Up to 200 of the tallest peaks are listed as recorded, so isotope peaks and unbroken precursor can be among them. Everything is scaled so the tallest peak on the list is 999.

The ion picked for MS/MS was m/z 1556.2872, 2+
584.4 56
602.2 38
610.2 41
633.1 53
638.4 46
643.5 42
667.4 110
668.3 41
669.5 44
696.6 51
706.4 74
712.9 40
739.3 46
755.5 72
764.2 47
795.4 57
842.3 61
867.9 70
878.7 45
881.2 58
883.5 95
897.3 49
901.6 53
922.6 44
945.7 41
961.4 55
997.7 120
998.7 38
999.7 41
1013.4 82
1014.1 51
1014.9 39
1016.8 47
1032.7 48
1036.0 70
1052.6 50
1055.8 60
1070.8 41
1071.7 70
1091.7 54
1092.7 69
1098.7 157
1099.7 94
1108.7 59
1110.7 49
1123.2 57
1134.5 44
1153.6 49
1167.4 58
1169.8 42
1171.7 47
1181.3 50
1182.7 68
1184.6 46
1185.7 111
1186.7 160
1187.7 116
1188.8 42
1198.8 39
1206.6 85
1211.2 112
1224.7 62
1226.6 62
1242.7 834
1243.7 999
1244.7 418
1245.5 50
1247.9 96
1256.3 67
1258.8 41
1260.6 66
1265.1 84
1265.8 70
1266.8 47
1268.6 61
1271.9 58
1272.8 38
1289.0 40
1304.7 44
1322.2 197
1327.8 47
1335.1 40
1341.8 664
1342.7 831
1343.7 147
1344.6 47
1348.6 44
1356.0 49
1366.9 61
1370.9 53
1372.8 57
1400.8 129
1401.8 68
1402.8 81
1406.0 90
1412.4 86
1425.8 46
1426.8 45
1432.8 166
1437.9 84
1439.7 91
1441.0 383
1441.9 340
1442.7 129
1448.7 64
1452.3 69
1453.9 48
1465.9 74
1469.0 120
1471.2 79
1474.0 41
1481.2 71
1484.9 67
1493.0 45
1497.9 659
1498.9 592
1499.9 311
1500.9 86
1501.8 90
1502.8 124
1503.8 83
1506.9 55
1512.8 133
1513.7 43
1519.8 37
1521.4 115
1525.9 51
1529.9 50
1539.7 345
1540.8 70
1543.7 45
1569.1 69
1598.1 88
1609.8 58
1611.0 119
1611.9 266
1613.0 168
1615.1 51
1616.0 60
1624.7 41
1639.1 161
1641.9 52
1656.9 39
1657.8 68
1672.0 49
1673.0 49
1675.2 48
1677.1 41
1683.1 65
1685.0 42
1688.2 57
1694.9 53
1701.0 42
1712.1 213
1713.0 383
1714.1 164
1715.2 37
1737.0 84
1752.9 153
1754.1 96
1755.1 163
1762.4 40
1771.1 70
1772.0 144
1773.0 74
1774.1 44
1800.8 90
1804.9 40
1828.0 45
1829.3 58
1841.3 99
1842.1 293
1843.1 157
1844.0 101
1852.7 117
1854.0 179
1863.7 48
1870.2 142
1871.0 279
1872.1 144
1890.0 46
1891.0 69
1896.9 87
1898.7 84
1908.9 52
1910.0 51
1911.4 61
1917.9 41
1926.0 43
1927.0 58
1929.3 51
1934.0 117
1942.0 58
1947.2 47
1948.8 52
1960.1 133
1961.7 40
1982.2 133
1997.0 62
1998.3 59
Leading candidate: GC[Propionamide]PAALPLSNLYETLGVVGSTTTQLYTDR
Assignment confidence: 30%
Fragment ions: 1243.7 -> a12 | 1242.7 -> y11 | 1341.8 -> y12 | 1497.9 -> y14 | 1498.9 -> y14 iso1 | 1441.0 -> y13 or y27^2+ | 1842.1 -> a18 | 1712.1 -> y16 | 1098.7 -> y9 | 1870.2 -> b18 | 1400.8 -> b13 | 997.7 -> y8 | 1611.0 -> y15 | 1185.7 -> y10 | 667.4 -> y5 | 1099.7 -> y9 iso1 | 1501.8 -> b14 | 1265.1 -> y23^2+ | 1771.1 -> b17 | 1401.8 -> b13 iso1 | 1484.9 -> b14-NH3 | 1224.7 -> y11-H2O | 1108.7 -> b11 | 1271.9 -> b12 | 1372.8 -> a13 | 584.4 -> b6 | 1091.7 -> b11-NH3 | 1672.0 -> b16 | 1673.0 -> b16 iso1 | 668.3 -> y5 iso1 | 1272.8 -> b12 iso1 | 998.7 -> y8 iso1

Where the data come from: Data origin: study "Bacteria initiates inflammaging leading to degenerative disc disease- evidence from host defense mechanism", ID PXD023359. Taxon: Homo sapiens. Sample conditions: clinical group: herniated disc. For digestion, trypsin was used. Precursors were fragmented using CID; instrument: LTQ Orbitrap Velos. Low-resolution MS/MS; allow 0.5 m/z on fragment masses.